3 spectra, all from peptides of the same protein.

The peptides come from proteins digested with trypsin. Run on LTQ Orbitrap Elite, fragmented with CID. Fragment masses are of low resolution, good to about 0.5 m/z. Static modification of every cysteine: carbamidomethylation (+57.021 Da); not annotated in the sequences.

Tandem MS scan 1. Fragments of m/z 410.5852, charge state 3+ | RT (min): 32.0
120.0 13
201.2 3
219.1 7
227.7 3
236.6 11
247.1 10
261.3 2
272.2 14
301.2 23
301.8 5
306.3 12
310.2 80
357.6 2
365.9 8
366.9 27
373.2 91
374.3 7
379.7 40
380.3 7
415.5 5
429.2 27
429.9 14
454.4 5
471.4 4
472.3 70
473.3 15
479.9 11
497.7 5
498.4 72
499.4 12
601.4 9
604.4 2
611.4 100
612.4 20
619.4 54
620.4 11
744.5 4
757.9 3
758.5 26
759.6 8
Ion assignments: y2 +PR (272.2), y3 +T (373.2), y4 +V (472.3), y4++ (236.6), y5 +F (619.4), y5++ (310.2), y6++ +I (366.9), b4 (498.4), b5 +I (611.4), b5++ (306.3), b6 +F (758.5), b6++ (379.7), b7++ +V (429.2), b8++ +T (479.9), y4-H2O (454.4), y5-H2O (601.4), y5-H2O++ (301.2), immonium F (120.0), y3 isotope (374.3), y4 isotope (473.3), b4 isotope (499.4), b5 isotope (612.4), y5 isotope (620.4), b6 isotope (759.6)
Match: RELVIFVTPR
Probability correct: 0.99

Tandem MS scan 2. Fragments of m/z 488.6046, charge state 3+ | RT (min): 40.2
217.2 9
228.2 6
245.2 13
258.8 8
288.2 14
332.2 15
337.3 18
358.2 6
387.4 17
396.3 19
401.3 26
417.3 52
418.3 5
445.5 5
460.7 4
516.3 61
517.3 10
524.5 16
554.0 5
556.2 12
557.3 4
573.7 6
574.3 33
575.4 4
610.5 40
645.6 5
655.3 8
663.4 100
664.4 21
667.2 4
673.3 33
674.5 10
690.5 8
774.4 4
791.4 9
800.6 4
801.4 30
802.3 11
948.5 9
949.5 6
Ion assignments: y2 +IR (288.2), y3 +E (417.3), y4 +V (516.3), y4++ (258.8), y5 +F (663.4), y5++ (332.2), y6 +Q (791.4), y6++ (396.3), y9++ +SEV (554.0), y10++ +L (610.5), y11++ +I (667.2), b2 +MI (245.2), b3 +L (358.2), b5 +SE (574.3), b6 +V (673.3), b6++ (337.3), b7 +Q (801.4), b7++ (401.3), b8 +F (948.5), b9++ +V (524.5), y6-NH3 (774.4), y6-H2O++ (387.4), b5-H2O (556.2), b6-H2O (655.3), a2 (217.2), y3 isotope (418.3), y4 isotope (517.3), b5-H2O isotope (557.3), b5 isotope (575.4), y5 isotope (664.4), b7 isotope (802.3), b8 isotope (949.5)
Match: MILSEVQFVEIR
Probability correct: 0.99

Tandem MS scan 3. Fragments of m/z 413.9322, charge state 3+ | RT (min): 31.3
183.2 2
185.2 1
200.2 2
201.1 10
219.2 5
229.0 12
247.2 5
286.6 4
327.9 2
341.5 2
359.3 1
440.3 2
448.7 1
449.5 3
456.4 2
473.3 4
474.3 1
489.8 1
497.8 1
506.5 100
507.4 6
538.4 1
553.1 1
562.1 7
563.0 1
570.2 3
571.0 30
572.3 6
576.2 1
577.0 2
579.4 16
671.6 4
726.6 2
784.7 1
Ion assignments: y4 (473.3), y6 +VV (671.6), y8++ +LL (449.5), y9++ +N (506.5), y10++ +E (571.0), b2 +VE (229.0), y10-H2O++ (562.1), a2 (201.1), y4 isotope (474.3)
Match: VENLLVVGIKR
Probability correct: 0.99

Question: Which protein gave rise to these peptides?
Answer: Protein transporter, outer bacterial membrane secretin (Secretin) family (MXAN_3106, Q1D7R4, Myxococcus xanthus).

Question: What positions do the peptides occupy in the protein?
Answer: VENLLVVGIKR (216-226), MILSEVQFVEIR (227-238), RELVIFVTPR (440-449).

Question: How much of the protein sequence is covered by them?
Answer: Residues covered: 33; residues in the protein: 482; coverage: 7%.